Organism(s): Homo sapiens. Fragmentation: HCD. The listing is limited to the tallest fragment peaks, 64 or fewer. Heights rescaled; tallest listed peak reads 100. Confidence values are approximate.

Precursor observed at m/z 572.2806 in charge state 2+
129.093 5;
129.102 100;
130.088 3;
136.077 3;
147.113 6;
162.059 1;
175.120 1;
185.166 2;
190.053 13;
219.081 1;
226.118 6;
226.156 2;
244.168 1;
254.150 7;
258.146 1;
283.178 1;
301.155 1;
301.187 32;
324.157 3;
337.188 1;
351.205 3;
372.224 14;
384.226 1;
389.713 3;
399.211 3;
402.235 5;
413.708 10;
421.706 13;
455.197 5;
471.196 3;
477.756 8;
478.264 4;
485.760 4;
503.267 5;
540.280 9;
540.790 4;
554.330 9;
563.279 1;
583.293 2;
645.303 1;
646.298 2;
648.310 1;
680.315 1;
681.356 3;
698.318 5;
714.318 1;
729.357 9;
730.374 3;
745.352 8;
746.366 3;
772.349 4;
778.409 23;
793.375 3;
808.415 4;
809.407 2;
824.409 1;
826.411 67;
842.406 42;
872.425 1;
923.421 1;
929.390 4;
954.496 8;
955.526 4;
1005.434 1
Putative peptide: [Acetyl]-M[Oxidation]KPPEMPQK
Assignment confidence: confident, 99%
Modified residues: acetylation on the N-terminus and oxidation on M1
Elemental formula: C49H82N12O15S2
Calculated monoisotopic mass: 1142.5464 Da
Precursor error: +0.2 ppm
Source protein: Forkhead box protein R2 (FOXR2, Q6PJQ5)
Position in protein: 54-62
Organism: Homo sapiens
Precursor neutral mass: 1142.547 Da
Residues whose order the peaks leave open: P4-E5, P7-Q8
Annotated peaks:
129.093 5 ?;
129.102 100 y1-H2O;
130.088 3 y1-NH3;
136.077 3 ?;
147.113 6 y1;
162.059 1 a1;
175.120 1 ?;
185.166 2 ?;
190.053 13 b1;
219.081 1 ?;
226.118 6 ?;
226.156 2 ?;
244.168 1 ?;
254.150 7 b2-CH4SO;
258.146 1 y2-NH3;
283.178 1 ?;
301.155 1 ?;
301.187 32 ?;
324.157 3 internal PPE;
337.188 1 ?;
351.205 3 b3-CH4SO;
372.224 14 y3;
384.226 1 ?;
389.713 3 ?;
399.211 3 ?;
402.235 5 ?;
413.708 10 y7 2+;
421.706 13 ?;
455.197 5 internal PPEM;
471.196 3 ?;
477.756 8 y8 2+;
478.264 4 ?;
485.760 4 ?;
503.267 5 y4;
540.280 9 parent-CH4SO 2+;
540.790 4 ?;
554.330 9 ?;
563.279 1 parent-H2O 2+;
583.293 2 ?;
645.303 1 ?;
646.298 2 ?;
648.310 1 ?;
680.315 1 ?;
681.356 3 ?;
698.318 5 ?;
714.318 1 ?;
729.357 9 y6;
730.374 3 ?;
745.352 8 ?;
746.366 3 ?;
772.349 4 ?;
778.409 23 ?;
793.375 3 ?;
808.415 4 ?;
809.407 2 ?;
824.409 1 ?;
826.411 67 y7;
842.406 42 ?;
872.425 1 ?;
923.421 1 ?;
929.390 4 ?;
954.496 8 y8;
955.526 4 ?;
1005.434 1 ?